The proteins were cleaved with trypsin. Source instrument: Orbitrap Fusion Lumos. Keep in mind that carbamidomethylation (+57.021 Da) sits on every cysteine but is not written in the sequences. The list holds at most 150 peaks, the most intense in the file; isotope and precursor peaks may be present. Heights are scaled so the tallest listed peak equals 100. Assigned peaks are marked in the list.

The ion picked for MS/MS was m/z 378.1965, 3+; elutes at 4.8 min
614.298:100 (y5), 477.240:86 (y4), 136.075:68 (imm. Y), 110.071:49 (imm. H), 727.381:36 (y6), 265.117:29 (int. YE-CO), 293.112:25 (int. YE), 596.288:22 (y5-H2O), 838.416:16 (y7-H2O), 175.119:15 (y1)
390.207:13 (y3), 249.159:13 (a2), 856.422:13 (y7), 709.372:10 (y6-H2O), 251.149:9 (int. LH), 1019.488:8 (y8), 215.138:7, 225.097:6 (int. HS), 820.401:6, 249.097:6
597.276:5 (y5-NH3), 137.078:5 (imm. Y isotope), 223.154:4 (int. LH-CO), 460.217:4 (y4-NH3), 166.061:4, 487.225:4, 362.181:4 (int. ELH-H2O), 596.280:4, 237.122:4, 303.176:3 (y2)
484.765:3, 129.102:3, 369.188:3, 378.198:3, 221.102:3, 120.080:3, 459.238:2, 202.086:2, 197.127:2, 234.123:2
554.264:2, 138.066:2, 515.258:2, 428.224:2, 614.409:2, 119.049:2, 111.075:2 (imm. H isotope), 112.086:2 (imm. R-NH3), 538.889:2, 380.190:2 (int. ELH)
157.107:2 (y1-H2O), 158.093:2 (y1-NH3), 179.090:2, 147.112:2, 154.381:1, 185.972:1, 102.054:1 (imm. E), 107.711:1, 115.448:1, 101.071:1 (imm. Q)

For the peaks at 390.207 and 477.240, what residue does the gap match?
The step is 87.033; serine (S) has residue mass 87.032 and matches it.

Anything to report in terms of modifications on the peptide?
No.

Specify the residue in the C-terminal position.
It is arginine (R).

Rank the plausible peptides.
LYELHSSQR (confidence 0.99)

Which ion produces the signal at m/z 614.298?
The identity of the m/z 614.298 peak is y5: the last 5 residues (HSSQR), charge 1+.

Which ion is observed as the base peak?
Peak at m/z 614.298, assigned y5: the last 5 residues (HSSQR), charge 1+.

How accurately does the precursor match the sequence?
Expected m/z 378.1964; deviation +0.4 ppm.

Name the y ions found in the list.
y1, y2, y3, y4, y5, y6, y7 and y8.